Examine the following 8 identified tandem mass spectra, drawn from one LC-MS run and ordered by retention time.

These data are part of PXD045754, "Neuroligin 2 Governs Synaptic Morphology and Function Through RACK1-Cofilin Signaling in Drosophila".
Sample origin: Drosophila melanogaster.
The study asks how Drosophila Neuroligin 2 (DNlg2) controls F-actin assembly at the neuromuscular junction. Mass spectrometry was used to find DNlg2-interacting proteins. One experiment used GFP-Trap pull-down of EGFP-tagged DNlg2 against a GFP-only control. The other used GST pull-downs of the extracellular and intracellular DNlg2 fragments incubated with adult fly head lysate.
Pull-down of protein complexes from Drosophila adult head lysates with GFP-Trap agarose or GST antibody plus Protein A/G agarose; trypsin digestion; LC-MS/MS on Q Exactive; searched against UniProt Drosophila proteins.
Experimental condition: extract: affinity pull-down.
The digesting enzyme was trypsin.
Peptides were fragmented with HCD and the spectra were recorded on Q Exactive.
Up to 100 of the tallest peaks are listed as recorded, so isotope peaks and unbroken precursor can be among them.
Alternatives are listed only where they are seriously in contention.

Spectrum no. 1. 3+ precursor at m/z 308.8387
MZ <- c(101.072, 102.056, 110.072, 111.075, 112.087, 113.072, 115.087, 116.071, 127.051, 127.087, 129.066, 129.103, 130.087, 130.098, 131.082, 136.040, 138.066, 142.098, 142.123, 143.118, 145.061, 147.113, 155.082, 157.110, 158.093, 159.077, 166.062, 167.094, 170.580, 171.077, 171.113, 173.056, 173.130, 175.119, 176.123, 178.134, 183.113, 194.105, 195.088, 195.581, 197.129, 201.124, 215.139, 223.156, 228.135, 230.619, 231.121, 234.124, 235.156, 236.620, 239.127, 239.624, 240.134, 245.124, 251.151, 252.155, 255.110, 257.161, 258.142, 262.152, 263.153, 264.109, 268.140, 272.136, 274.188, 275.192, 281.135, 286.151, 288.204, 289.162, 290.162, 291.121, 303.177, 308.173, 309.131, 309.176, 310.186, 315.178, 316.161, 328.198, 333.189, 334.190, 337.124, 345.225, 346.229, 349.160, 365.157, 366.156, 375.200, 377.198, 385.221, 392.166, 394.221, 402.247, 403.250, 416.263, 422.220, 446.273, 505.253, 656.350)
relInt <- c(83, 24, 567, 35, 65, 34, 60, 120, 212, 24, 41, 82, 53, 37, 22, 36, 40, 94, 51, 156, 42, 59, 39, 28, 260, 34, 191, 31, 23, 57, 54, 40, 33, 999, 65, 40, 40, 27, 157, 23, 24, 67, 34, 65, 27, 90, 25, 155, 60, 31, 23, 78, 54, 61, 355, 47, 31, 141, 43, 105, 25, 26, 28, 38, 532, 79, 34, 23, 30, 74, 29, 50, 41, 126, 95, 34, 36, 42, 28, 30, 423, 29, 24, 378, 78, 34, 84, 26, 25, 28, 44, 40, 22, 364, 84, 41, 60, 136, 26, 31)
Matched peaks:
| m/z | ion |
|---|---|
| 175.12 | y1 |
| 274.19 | y2 |
| 345.23 | y3 |
| 402.25 | y4 |
| 251.15 | b2 |
| 422.22 | b4 |
| 157.11 | y1-H2O |
| 158.09 | y1-NH3 |
| 257.16 | y2-NH3 |
| 328.20 | y3-NH3 |
| 385.22 | y4-NH3 |
| 656.35 | y7-H2O |
| 505.25 | b5-H2O |
| 223.16 | a2 |
| 394.22 | a4 |
| 101.07 | internal GA-CO |
| 129.07 | internal GA |
| 131.08 | internal TG-CO |
| 143.12 | internal AV-CO |
| 159.08 | internal TG |
| 167.09 | internal HG-CO |
| 171.11 | internal AV |
| 195.09 | internal HG |
| 228.14 | internal GAV |
| 309.13 | internal HGN |
| 110.07 | immonium H |
| 112.09 | immonium R-NH3 |
| 111.08 | immonium H 13C |
| 176.12 | y1 13C |
| 252.16 | b2 13C |
| 275.19 | y2 13C |
| 346.23 | y3 13C |
| 403.25 | y4 13C |
Possible peptides:
* IHGNTGAVR 0.99
Mods: none
Bond coverage: 6 of 8

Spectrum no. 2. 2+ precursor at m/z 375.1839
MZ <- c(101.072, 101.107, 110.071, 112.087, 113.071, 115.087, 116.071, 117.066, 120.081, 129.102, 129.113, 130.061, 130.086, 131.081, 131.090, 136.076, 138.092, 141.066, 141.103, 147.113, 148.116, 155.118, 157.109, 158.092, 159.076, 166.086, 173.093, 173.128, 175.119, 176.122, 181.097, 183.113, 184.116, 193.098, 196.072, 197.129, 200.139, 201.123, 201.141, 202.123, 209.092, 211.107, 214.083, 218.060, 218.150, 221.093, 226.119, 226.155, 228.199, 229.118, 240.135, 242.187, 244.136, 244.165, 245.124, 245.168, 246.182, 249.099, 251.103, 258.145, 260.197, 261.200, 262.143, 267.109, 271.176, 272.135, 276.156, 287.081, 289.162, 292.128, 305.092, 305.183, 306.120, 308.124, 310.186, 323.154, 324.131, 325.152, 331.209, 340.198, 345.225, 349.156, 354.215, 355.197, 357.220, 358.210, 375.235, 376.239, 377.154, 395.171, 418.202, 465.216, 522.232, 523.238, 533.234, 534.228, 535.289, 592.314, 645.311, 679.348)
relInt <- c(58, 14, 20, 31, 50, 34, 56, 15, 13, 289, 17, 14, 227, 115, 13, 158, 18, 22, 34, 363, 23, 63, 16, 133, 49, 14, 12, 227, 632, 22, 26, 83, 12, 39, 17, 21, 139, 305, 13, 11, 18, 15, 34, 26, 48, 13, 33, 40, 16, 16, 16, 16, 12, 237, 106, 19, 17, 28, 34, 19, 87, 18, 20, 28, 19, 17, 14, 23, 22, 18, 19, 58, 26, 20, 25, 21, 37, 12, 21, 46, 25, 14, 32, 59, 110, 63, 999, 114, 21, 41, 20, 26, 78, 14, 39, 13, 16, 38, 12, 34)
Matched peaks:
| m/z | ion |
|---|---|
| 147.11 | y1 |
| 218.15 | y2 |
| 305.18 | y3 |
| 465.22 | y4 |
| 522.23 | y5 |
| 129.10 | y1-H2O |
| 130.09 | y1-NH3 |
| 201.12 | y2-NH3 |
| 211.11 | b2-NH3 |
| 200.14 | a2 |
| 287.08 | internal GC[Carbamidomethyl]S-H2O |
| 305.09 | internal GC[Carbamidomethyl]S |
| 101.11 | immonium K |
| 131.09 | y1-NH3 13C |
| 148.12 | y1 13C |
| 201.14 | a2 13C |
| 523.24 | y5 13C |
Possible peptides:
* NLGC[Carbamidomethyl]SAK 0.98
Mods: carbamidomethylation on C4
Bond coverage: 5 of 6
Probable second peptide in the scan: EHGAPVDENR (3+), giving y1 175.12, b2 267.11, y2 289.16, b3 324.13, b4 395.17, y3 418.20, y4 533.23

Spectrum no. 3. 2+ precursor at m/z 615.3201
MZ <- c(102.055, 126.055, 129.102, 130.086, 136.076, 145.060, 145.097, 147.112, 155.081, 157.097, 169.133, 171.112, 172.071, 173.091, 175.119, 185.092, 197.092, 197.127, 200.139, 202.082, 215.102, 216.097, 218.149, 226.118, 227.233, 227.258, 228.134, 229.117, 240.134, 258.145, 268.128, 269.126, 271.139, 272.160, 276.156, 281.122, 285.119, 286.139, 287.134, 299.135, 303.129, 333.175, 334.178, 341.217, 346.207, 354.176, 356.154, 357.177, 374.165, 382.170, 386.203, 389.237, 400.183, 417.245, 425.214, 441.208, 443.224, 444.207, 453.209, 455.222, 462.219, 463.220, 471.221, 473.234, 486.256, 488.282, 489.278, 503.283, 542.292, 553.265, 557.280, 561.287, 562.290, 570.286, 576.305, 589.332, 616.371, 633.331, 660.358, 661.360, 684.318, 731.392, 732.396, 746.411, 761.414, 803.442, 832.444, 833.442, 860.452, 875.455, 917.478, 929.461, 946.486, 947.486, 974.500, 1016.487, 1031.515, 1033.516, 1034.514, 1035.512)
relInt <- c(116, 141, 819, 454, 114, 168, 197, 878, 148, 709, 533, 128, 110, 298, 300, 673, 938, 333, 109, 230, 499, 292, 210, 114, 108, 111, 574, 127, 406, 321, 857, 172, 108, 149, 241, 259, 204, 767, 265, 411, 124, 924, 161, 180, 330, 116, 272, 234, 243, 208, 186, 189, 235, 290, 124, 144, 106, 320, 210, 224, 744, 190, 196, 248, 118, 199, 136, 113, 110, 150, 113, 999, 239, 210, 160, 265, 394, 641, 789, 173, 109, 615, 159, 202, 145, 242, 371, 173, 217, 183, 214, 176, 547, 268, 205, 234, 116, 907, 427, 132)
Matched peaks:
| m/z | ion |
|---|---|
| 147.11 | y1 |
| 276.16 | y2 |
| 333.18 | y3 |
| 462.22 | y4 |
| 561.29 | y5 |
| 660.36 | y6 |
| 731.39 | y7 |
| 832.44 | y8 |
| 946.49 | y9 |
| 1033.52 | y10 |
| 197.13 | b2 |
| 570.29 | b6 |
| 129.10 | y1-H2O |
| 130.09 | y1-NH3 |
| 258.15 | y2-H2O |
| 444.21 | y4-H2O |
| 929.46 | y9-NH3 |
| 1016.49 | y10-NH3 |
| 557.28 | y11-NH3++ |
| 553.27 | b6-NH3 |
| 169.13 | a2 |
| 542.29 | a6 |
| 268.13 | internal VEG-H2O |
| 269.13 | internal NTA-H2O |
| 272.16 | internal TAV |
| 281.12 | internal PSN-H2O |
| 285.12 | internal SNT-H2O |
| 286.14 | internal VEG |
| 287.13 | internal NTA |
| 299.14 | internal PSN |
| 303.13 | internal SNT |
| 374.17 | internal SNTA |
| 386.20 | internal NTAV |
| 400.18 | internal PSNT |
| 471.22 | internal PSNTA |
| 102.06 | immonium E |
| 334.18 | y3 13C |
| 463.22 | y4 13C |
| 562.29 | y5 13C |
| 661.36 | y6 13C |
| 732.40 | y7 13C |
| 833.44 | y8 13C |
| 947.49 | y9 13C |
| 1034.51 | y10 13C |
| 1035.51 | y10 13C2 |
Possible peptides:
* VPSNTAVVEGEK 0.99
Mods: none
Bond coverage: 10 of 11

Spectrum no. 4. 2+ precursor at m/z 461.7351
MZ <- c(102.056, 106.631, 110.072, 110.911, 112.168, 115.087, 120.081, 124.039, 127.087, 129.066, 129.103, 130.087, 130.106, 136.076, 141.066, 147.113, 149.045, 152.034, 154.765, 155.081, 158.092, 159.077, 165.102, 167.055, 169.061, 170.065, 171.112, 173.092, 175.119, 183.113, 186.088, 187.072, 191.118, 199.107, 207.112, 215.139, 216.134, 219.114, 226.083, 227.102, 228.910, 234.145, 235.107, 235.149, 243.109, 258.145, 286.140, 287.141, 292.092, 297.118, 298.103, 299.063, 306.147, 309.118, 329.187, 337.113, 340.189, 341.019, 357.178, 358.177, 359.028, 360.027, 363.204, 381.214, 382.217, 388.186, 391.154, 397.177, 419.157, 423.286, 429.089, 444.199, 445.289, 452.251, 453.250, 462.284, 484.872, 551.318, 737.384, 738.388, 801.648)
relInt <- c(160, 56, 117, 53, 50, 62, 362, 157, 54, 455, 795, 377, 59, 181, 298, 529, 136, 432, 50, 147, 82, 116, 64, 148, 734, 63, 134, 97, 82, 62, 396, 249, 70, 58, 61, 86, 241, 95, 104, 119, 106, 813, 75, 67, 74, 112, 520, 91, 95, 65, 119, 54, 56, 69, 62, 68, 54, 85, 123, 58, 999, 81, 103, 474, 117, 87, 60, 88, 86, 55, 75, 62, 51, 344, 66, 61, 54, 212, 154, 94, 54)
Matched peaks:
| m/z | ion |
|---|---|
| 147.11 | y1 |
| 234.15 | y2 |
| 381.21 | y3 |
| 452.25 | y4 |
| 551.32 | y5 |
| 737.38 | y7 |
| 186.09 | b2 |
| 243.11 | b3 |
| 129.10 | y1-H2O |
| 130.09 | y1-NH3 |
| 216.13 | y2-H2O |
| 363.20 | y3-H2O |
| 169.06 | b2-NH3 |
| 226.08 | b3-NH3 |
| 158.09 | a2 |
| 286.14 | internal GEV |
| 306.15 | internal AFS |
| 357.18 | internal GEVA |
| 102.06 | immonium E |
| 120.08 | immonium F |
| 130.11 | y1-H2O 13C |
| 170.07 | b2-NH3 13C |
| 235.15 | y2 13C |
| 287.14 | internal GEV 13C |
| 382.22 | y3 13C |
| 453.25 | y4 13C |
| 738.39 | y7 13C |
Possible peptides:
* GQGEVAFSK 0.99
Mods: none
Bond coverage: 7 of 8

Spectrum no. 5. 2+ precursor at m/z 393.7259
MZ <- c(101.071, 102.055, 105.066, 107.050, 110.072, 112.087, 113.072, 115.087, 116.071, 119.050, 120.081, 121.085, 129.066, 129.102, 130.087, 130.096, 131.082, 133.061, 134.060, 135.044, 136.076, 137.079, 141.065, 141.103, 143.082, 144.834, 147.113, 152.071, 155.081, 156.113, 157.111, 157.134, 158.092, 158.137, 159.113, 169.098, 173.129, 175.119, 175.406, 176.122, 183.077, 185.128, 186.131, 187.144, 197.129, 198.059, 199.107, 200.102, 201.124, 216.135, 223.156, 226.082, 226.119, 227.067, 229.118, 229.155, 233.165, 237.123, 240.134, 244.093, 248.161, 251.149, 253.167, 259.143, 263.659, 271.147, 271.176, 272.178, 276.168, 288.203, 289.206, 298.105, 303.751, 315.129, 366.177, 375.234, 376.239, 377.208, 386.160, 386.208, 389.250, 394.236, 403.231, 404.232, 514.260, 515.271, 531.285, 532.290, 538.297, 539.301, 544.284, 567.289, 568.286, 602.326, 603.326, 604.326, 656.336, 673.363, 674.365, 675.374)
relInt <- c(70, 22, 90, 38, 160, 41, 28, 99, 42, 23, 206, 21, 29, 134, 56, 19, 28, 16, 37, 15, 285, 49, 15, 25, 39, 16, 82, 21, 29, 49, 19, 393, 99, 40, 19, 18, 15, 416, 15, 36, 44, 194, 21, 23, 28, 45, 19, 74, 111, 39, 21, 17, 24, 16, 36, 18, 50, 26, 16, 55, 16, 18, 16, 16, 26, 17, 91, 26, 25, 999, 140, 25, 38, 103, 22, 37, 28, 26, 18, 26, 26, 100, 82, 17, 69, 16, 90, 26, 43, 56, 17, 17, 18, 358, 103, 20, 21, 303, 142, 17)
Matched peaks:
| m/z | ion |
|---|---|
| 175.12 | y1 |
| 288.20 | y2 |
| 403.23 | y3 |
| 531.29 | y4 |
| 602.33 | y5 |
| 673.36 | y6 |
| 185.13 | b2 |
| 158.09 | y1-NH3 |
| 271.18 | y2-NH3 |
| 514.26 | y4-NH3 |
| 656.34 | y6-NH3 |
| 157.13 | a2 |
| 115.09 | internal AA-CO |
| 143.08 | internal AA |
| 200.10 | internal AQ |
| 201.12 | internal DL-CO |
| 229.12 | internal DL |
| 244.09 | internal QD |
| 315.13 | internal AQD |
| 101.07 | immonium Q |
| 112.09 | immonium R-NH3 |
| 158.14 | a2 13C |
| 176.12 | y1 13C |
| 186.13 | b2 13C |
| 272.18 | y2-NH3 13C |
| 289.21 | y2 13C |
| 404.23 | y3 13C |
| 532.29 | y4 13C |
| 603.33 | y5 13C |
| 604.33 | y5 13C2 |
| 674.37 | y6 13C |
| 675.37 | y6 13C2 |
Possible peptides:
* LAAQDLR 0.99
Mods: none
Bond coverage: 6 of 6

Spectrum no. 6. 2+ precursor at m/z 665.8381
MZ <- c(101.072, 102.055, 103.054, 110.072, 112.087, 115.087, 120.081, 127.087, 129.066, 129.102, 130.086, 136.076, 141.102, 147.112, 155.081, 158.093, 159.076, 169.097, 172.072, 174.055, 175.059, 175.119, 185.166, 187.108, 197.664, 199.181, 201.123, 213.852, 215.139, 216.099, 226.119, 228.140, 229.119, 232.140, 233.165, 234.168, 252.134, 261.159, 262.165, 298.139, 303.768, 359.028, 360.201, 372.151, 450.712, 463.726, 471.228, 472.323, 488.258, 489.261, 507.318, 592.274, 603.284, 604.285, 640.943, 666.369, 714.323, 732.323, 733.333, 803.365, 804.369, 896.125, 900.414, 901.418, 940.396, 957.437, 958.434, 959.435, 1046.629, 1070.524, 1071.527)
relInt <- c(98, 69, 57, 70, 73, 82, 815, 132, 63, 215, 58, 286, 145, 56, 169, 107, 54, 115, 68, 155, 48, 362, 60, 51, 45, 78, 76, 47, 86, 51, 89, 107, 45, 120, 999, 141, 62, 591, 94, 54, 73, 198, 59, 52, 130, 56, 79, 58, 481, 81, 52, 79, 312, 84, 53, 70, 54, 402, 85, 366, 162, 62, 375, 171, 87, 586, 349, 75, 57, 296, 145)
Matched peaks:
| m/z | ion |
|---|---|
| 175.12 | y1 |
| 232.14 | y2 |
| 360.20 | y3 |
| 488.26 | y4 |
| 603.28 | y5 |
| 732.32 | y6 |
| 803.37 | y7 |
| 900.41 | y8 |
| 450.71 | y8++ |
| 957.44 | y9 |
| 1070.52 | y10 |
| 261.16 | b2 |
| 158.09 | y1-NH3 |
| 471.23 | y4-NH3 |
| 714.32 | y6-H2O |
| 233.17 | a2 |
| 127.09 | internal GP-CO |
| 141.10 | internal PA-CO |
| 155.08 | internal GP |
| 169.10 | internal PA |
| 226.12 | internal GPA |
| 298.14 | internal PAE |
| 372.15 | internal DQQ |
| 101.07 | immonium Q |
| 102.06 | immonium E |
| 112.09 | immonium R-NH3 |
| 120.08 | immonium F |
| 234.17 | a2 13C |
| 262.17 | b2 13C |
| 489.26 | y4 13C |
| 604.29 | y5 13C |
| 733.33 | y6 13C |
| 804.37 | y7 13C |
| 901.42 | y8 13C |
| 958.43 | y9 13C |
| 959.44 | y9 13C2 |
| 1071.53 | y10 13C |
Possible peptides:
* IFLGPAEDQQGR 0.99
Mods: none
Bond coverage: 10 of 11

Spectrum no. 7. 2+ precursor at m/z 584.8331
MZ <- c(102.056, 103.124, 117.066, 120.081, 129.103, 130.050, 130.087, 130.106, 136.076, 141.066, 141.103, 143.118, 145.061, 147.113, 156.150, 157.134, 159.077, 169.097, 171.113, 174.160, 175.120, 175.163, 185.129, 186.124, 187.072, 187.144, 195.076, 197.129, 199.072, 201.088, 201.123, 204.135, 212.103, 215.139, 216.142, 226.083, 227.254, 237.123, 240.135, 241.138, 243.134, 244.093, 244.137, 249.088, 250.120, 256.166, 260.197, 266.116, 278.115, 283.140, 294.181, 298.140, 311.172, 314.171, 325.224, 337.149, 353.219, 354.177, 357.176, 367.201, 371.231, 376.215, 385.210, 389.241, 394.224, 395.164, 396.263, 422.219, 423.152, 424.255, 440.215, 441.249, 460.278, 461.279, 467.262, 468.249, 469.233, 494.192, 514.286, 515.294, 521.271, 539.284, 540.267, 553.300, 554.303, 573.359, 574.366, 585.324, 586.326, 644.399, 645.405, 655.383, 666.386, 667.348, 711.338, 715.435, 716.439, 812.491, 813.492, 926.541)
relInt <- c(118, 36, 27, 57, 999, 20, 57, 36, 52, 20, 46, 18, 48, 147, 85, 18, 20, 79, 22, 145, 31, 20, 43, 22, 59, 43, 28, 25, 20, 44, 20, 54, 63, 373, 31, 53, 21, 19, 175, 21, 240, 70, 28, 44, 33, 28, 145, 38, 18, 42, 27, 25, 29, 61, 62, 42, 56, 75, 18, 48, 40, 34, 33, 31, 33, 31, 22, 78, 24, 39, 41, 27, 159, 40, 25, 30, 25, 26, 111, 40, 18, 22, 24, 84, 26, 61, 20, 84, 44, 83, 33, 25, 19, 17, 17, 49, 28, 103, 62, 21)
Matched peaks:
| m/z | ion |
|---|---|
| 147.11 | y1 |
| 260.20 | y2 |
| 389.24 | y3 |
| 460.28 | y4 |
| 573.36 | y5 |
| 644.40 | y6 |
| 715.44 | y7 |
| 812.49 | y8 |
| 926.54 | y9 |
| 243.13 | b2 |
| 357.18 | b3 |
| 129.10 | y1-H2O |
| 130.09 | y1-NH3 |
| 371.23 | y3-H2O |
| 215.14 | a2 |
| 240.14 | internal PAA |
| 256.17 | internal AAI |
| 283.14 | internal NPA |
| 314.17 | internal IAE |
| 353.22 | internal PAAI |
| 354.18 | internal NPAA |
| 385.21 | internal AIAE |
| 424.26 | internal PAAIA |
| 553.30 | internal PAAIAE |
| 102.06 | immonium E |
| 130.11 | y1-H2O 13C |
| 216.14 | a2 13C |
| 241.14 | internal PAA 13C |
| 244.14 | b2 13C |
| 461.28 | y4 13C |
| 554.30 | internal PAAIAE 13C |
| 574.37 | y5 13C |
| 645.41 | y6 13C |
| 716.44 | y7 13C |
| 813.49 | y8 13C |
Possible peptides:
* IENPAAIAELK 0.99
Mods: none
Bond coverage: 9 of 10

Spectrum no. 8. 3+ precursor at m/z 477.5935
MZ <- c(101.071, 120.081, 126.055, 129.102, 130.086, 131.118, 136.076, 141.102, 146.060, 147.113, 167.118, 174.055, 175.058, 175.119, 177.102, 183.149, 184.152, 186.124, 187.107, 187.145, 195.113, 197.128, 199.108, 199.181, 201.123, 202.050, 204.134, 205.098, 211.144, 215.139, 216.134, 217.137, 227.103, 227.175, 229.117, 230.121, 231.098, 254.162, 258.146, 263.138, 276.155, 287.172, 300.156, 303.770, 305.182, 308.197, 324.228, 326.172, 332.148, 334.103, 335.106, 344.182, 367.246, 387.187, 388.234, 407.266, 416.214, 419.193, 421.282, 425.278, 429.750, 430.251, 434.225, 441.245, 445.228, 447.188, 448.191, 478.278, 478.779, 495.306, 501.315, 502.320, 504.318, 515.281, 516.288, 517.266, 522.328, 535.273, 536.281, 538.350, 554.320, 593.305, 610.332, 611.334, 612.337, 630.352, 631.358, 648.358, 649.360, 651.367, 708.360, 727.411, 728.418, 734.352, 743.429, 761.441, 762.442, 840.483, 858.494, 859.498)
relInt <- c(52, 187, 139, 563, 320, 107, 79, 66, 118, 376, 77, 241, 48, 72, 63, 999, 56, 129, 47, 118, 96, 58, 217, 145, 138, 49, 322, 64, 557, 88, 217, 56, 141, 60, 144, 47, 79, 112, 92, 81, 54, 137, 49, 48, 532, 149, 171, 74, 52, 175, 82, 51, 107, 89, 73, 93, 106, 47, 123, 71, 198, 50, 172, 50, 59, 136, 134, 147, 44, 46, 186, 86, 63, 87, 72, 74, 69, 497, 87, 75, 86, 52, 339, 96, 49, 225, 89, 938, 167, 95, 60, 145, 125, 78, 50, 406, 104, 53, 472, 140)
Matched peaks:
| m/z | ion |
|---|---|
| 147.11 | y1 |
| 276.16 | y2 |
| 326.17 | y5++ |
| 708.36 | y6 |
| 254.16 | b2 |
| 367.25 | b3 |
| 495.31 | b4 |
| 610.33 | b5 |
| 129.10 | y1-H2O |
| 130.09 | y1-NH3 |
| 258.15 | y2-H2O |
| 387.19 | y3-H2O |
| 175.12 | b3-H2O++ |
| 593.31 | b5-NH3 |
| 101.07 | immonium Q |
| 120.08 | immonium F |
| 611.33 | b5 13C |
| 612.34 | b5 13C2 |
Possible peptides:
* RPLQDIGFVEEK 0.90
Mods: none
Bond coverage: 8 of 11
Probable second peptide in the scan: LLPELAAAR (2+), giving b2 227.18, b3 324.23, y4 388.23, y5 501.32, y7 727.41